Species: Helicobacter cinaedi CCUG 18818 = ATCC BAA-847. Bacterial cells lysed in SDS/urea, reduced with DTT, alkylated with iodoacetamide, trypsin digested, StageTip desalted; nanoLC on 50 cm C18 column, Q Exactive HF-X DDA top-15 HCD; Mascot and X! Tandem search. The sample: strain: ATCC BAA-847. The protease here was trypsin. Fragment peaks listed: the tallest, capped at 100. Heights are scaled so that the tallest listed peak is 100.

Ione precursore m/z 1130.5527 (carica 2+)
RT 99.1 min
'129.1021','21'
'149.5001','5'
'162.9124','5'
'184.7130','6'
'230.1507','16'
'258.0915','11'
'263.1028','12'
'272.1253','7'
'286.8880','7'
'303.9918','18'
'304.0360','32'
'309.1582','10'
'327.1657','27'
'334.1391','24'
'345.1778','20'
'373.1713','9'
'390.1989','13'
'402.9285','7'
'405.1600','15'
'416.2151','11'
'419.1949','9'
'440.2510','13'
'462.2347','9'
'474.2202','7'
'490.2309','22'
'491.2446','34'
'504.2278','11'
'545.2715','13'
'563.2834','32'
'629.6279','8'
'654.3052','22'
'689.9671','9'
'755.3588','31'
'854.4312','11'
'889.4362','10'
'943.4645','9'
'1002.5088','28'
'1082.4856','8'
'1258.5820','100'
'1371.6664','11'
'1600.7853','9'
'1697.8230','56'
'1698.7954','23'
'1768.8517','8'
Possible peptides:
#1 TKDFAPTQLPC(+57.02)FVTYTNEK, 0.99
Chemical formula: C102H154N24O32S | Calculated monoisotopic mass: 2259.0882 Da | Error: +1.2 ppm | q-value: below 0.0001 | Protein's organism: Helicobacter cinaedi | Measured neutral mass: 2259.091 Da
Peak labels:
390.1989  y3
491.2446  y4
654.3052  y5
755.3588  y6
854.4312  y7
1258.5820  y10
1371.6664  y11
1600.7853  y13
1697.8230  y14
1768.8517  y15
230.1507  b2
345.1778  b3
563.2834  b5
889.4362  b8
129.1021  y1-18
373.1713  y3-17
474.2202  y4-17
327.1657  b3-18
545.2715  b5-18
258.0915  internal PC(+57.02)
263.1028  internal DF
334.1391  internal DFA
405.1600  internal PC(+57.02)F
440.2510  internal PTQL
462.2347  internal KDFA
504.2278  internal PC(+57.02)FV